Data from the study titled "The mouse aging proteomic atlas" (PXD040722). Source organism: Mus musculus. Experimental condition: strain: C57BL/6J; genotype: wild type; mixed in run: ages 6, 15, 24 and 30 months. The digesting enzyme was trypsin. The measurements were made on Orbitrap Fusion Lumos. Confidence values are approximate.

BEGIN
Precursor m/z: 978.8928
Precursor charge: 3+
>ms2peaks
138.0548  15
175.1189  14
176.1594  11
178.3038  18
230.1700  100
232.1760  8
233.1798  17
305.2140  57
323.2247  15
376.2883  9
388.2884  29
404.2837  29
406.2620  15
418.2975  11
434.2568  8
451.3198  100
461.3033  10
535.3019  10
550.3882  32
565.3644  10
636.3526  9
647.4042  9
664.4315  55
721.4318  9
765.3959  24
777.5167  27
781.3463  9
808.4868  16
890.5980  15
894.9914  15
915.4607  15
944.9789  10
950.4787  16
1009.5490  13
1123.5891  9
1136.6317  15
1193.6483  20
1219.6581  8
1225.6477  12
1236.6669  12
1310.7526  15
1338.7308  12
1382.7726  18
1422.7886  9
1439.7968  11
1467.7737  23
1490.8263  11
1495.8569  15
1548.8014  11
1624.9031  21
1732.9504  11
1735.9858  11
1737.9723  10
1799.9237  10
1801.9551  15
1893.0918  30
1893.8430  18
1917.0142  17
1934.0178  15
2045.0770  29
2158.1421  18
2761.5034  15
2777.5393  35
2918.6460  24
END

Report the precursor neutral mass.
The m/z less the proton mass (1.00728), all multiplied by 3, is 2933.657 Da.

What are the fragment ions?
451.3198 [y1 +K[+304.2071]], 550.3882 [y2 +V], 664.4315 [y3 +N], 777.5167 [y4 +L], 890.5980 [y5 +L], 1310.7526 [y8 +YEQ], 1439.7968 [y9 +E], 406.2620 [b1 +[+304.2071]-T], 535.3019 [b2 +E], 636.3526 [b3 +T], 765.3959 [b4 +E], 950.4787 [b6 +GQ], 1382.7726 [b7 +K[+304.2071]], 1495.8569 [b8 +L], 1624.9031 [b9 +E], 1917.0142 [b11 +YE], 2045.0770 [b12 +Q], 2158.1421 [b13 +L], 647.4042 [y3-NH3], 1422.7886 [y9-NH3], 305.2140 [whole tag]

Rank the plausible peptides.
[+304.2071]-TETEGQK[+304.2071]LEYEQLLNVK[+304.2071]
Assignment confidence: firm
Close rivals: none

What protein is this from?
Keratin, type I cytoskeletal 25 (Krt25, Q8VCW2), residues 353 to 369 (other genes whose proteins hold it: 1).